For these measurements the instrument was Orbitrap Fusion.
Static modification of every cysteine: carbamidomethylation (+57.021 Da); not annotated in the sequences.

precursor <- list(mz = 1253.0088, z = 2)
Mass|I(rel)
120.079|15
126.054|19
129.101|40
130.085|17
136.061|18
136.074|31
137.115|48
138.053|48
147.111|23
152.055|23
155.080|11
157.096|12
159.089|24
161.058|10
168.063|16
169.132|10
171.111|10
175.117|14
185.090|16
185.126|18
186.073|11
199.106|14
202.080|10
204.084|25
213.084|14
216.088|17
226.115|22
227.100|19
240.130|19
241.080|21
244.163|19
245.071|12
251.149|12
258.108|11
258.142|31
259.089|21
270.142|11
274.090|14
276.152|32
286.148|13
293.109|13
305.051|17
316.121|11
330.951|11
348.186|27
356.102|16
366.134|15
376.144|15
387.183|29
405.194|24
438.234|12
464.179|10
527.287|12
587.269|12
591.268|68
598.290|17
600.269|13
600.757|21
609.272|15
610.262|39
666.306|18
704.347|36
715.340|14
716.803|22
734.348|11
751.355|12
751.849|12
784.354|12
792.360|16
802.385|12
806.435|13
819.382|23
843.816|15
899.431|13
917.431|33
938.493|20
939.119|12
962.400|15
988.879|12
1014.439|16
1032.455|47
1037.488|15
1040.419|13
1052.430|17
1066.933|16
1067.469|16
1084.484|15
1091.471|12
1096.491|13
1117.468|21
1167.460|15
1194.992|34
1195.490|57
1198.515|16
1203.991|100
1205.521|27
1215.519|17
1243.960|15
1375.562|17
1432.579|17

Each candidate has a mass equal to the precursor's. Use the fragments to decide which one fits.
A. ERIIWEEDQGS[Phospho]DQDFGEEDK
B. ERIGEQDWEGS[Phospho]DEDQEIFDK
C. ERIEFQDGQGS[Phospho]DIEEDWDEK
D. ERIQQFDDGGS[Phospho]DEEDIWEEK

Choice D, ERIQQFDDGGS[Phospho]DEEDIWEEK.

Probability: 0.99
Assignments: imm(F) 120.08, y1-H2O 129.10, y1-NH3 130.09, y1 147.11, imm(W) 159.09, y2-H2O 258.14, y2 276.15, b2 286.15, y3-H2O 387.18, y3 405.19, b4 527.29, y4 591.27, y5 704.35, y6 819.38, b14²⁺ 843.82, b7-H2O 899.43, b7 917.43, b8-H2O 1014.44, b8 1032.46, prec-H3PO4²⁺ 1203.99, b11-H3PO4 1215.52, y12-H3PO4 1375.56